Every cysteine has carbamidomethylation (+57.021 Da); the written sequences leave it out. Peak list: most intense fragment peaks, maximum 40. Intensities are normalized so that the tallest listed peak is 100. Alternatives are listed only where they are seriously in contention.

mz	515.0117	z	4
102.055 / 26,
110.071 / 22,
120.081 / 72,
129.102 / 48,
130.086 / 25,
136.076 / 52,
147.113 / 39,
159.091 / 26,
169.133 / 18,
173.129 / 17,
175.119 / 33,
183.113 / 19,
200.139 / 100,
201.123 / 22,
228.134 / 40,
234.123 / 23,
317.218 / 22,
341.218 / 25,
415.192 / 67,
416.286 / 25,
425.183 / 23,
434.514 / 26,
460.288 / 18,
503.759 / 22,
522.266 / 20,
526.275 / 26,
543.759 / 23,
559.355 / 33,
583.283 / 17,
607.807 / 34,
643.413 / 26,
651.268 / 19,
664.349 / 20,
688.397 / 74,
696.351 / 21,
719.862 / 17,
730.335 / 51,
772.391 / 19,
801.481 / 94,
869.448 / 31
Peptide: REEVSEIYAGEIGAVVGLK, carrying a calcium ion in place of two protons (+37.947 Da) at an undetermined site 90%
Marked peaks: 102.055 = imm(E) | 129.102 = y1-H2O+ | 130.086 = y1-NH3+ | 136.076 = imm(Y) | 147.113 = y1+ | 228.134 = int. GAV | 317.218 = y3+ | 341.218 = int. IGAV | 415.192 = b3+ | 416.286 = y4+ | 526.275 = y11++ | 583.283 = b5-H2O+ | 607.807 = y12++ | 643.413 = y7+ | 651.268 = b11++ | 664.349 = y13++ | 719.862 = y14-H2O++ | 730.335 = b6+ | 772.391 = y15++

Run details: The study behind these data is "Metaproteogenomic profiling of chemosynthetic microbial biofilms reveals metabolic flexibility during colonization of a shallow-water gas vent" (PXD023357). Conditions of this sample: organism: microbial mat metagenome (Epsilon- and Gammaproteobacteria); material: filamentous microbial biofilm; setting: shallow-water marine gas vent, about 3 m depth; extract: total protein, Laemmli buffer and urea, in-gel trypsin digest; method: label-free nanoLC-MS/MS, C18, Q Exactive HF, data-dependent acquisition. Digestion of the proteins employed trypsin.